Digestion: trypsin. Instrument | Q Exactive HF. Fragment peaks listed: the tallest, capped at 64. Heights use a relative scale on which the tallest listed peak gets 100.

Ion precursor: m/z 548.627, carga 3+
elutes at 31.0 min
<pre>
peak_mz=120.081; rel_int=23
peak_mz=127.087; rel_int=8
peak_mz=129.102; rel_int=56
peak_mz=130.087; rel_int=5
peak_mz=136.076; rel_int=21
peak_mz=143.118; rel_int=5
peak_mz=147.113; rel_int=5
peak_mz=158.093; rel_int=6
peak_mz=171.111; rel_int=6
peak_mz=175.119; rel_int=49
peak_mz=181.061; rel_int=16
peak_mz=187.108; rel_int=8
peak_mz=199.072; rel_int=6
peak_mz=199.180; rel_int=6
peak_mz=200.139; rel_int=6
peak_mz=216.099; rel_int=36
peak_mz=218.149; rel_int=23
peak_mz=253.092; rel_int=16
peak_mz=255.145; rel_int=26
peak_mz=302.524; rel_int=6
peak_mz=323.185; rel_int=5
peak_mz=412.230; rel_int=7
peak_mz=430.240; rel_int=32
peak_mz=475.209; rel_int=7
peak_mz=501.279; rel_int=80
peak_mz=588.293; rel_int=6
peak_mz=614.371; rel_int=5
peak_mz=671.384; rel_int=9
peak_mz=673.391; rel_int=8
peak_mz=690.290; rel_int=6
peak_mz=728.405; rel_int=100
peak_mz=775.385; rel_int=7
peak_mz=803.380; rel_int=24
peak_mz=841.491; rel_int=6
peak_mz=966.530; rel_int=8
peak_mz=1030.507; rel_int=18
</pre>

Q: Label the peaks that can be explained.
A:
175.119	y(1) +R
430.240	y(4) +GTP
501.279	y(5) +A
614.371	y(6) +I
671.384	y(7) +G
728.405	y(8) +G
841.491	y(9) +L
216.099	b(2) +SQ
690.290	b(7)
803.380	b(8) +L
1030.507	b(11) +LGG
158.093	y(1)-NH3
255.145	y(2)-NH3
412.230	y(4)-H2O
199.072	b(2)-NH3
775.385	a(8)
143.118	LG-CO internal
171.111	LG internal

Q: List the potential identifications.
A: SQGGRGM[+15.9949]LLGGIAGTPR - high, 99%